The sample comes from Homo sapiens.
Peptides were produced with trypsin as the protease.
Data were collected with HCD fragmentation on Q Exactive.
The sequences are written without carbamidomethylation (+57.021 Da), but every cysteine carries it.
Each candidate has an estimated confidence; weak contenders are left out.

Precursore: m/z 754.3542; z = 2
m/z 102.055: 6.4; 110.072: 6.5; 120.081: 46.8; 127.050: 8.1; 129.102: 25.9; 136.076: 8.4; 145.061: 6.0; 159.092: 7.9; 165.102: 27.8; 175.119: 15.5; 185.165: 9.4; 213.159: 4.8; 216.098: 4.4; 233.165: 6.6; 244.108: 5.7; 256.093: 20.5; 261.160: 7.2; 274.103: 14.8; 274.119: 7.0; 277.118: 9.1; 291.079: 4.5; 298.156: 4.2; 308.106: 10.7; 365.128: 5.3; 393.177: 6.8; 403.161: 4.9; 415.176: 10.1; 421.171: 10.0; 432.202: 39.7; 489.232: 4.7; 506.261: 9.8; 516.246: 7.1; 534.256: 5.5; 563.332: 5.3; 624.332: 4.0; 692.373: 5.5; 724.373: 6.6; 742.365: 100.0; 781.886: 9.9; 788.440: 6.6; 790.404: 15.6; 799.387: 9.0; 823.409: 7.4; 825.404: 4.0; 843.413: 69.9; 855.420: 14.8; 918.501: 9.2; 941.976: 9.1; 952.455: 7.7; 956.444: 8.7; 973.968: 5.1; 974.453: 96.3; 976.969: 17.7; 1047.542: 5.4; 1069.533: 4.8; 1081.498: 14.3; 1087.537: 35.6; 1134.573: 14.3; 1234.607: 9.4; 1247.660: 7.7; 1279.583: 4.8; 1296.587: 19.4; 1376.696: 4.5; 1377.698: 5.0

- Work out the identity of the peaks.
  - 175.12: y1 +R
- 432.20: y3 +PC
- 742.37: y6 +PNV
- 843.41: y7 +T
- 974.45: y8 +M
- 1087.54: y9 +L
- 1234.61: y10 +F
- 145.06: b2 +GS
- 274.10: b3 +E
- 421.17: b4 +F
- 534.26: b5 +L
- 415.18: y3-NH3
- 825.40: y7-H2O
- 956.44: y8-H2O
- 1069.53: y9-H2O
- 127.05: b2-H2O
- 256.09: b3-H2O
- 403.16: b4-H2O
- 516.25: b5-H2O
- 393.18: a4
- 506.26: a5
- 233.17: FL-CO internal
- 261.16: FL internal
- 277.12: EF internal
- 102.06: E immonium
- 120.08: F immonium

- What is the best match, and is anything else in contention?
  GSEFLMTPNVPCR (0.99)

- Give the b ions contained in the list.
  b2, b3, b4 and b5.

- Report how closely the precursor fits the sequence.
  Calc. m/z 754.3552, error -1.4 ppm.